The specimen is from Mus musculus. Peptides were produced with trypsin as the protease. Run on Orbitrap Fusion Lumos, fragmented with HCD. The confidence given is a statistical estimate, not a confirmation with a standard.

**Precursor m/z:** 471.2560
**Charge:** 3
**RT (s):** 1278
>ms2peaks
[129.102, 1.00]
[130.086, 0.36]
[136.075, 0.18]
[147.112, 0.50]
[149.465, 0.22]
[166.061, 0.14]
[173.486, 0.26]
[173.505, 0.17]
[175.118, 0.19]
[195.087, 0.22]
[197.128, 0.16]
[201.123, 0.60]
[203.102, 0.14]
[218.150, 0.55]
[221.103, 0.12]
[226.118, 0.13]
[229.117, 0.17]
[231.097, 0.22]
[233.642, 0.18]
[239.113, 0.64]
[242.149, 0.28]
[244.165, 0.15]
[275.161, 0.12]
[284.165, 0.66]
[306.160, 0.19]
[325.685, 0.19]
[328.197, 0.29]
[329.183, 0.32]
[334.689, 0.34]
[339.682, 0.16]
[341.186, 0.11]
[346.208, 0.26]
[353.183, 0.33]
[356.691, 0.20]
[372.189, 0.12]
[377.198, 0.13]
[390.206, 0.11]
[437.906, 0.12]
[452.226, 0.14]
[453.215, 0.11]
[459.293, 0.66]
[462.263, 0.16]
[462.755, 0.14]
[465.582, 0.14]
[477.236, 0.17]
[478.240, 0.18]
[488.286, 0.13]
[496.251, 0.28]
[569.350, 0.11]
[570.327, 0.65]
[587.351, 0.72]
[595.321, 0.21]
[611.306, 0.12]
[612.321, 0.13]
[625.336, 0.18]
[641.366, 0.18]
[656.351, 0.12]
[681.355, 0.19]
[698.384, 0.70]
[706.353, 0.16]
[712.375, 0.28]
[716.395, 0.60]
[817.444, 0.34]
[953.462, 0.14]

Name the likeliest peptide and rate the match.
1. THKEVTEQLQAK: 0.99

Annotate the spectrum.
147.112 y1, 218.150 y2, 346.208 y3, 459.293 y4, 587.351 y5, 716.395 y6, 817.444 y7, 239.113 b2, 496.251 b4, 595.321 b5, 953.462 b8, 477.236 b8(2+), 129.102 y1-H2O, 130.086 y1-NH3, 201.123 y2-NH3, 328.197 y3-H2O, 329.183 y3-NH3, 570.327 y5-NH3, 698.384 y6-H2O, 221.103 b2-H2O, 478.240 b4-H2O, 339.682 b6-H2O(2+), 465.582 prec-NH3(3+), 203.102 int TE-CO, 229.117 int EV, 231.097 int TE, 242.149 int QL

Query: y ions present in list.
y1, y2, y3, y4, y5, y6 and y7.